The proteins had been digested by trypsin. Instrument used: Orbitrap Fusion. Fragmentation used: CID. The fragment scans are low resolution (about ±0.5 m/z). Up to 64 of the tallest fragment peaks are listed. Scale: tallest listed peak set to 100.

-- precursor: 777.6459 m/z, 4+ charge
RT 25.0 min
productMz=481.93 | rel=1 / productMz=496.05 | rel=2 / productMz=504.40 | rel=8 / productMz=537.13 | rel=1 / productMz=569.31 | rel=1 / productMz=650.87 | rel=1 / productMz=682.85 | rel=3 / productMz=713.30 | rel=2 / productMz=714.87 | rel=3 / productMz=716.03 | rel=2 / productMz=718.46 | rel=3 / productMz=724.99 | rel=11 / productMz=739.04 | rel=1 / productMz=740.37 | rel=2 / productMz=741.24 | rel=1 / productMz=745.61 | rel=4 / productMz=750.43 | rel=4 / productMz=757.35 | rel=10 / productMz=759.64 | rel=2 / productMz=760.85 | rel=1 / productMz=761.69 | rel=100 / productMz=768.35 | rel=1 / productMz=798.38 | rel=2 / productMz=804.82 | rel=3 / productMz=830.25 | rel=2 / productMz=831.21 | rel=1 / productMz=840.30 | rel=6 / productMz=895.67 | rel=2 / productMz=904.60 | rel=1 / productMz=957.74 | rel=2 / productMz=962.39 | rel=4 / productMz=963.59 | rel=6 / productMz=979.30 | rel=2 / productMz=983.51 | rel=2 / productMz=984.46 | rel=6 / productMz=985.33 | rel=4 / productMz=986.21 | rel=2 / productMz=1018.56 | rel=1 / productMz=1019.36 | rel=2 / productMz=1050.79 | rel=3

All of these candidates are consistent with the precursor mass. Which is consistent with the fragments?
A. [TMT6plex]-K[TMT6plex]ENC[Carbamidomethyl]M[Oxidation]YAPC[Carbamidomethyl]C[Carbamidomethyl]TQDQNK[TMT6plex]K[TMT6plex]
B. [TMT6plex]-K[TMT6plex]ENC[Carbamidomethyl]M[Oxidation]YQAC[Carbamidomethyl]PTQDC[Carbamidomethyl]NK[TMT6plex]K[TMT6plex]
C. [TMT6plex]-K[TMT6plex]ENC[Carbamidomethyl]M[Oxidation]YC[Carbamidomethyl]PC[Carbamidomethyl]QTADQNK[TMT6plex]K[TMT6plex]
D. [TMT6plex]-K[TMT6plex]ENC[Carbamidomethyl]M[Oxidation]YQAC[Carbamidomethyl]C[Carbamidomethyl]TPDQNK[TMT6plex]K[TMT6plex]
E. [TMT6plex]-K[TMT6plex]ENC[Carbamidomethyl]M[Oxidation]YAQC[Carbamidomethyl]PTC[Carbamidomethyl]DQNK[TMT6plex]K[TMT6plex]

Final answer: B, [TMT6plex]-K[TMT6plex]ENC[Carbamidomethyl]M[Oxidation]YQAC[Carbamidomethyl]PTQDC[Carbamidomethyl]NK[TMT6plex]K[TMT6plex]. The b and y ion matches total 10 for A, 17 for B, 9 for C, 15 for D and 13 for E.

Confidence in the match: 99%
Ion assignments:
y8²⁺ 724.99
y4²⁺ 504.40
b12-H2O²⁺ 984.46
b8²⁺ 750.43
b7²⁺ 714.87
y9²⁺ 804.82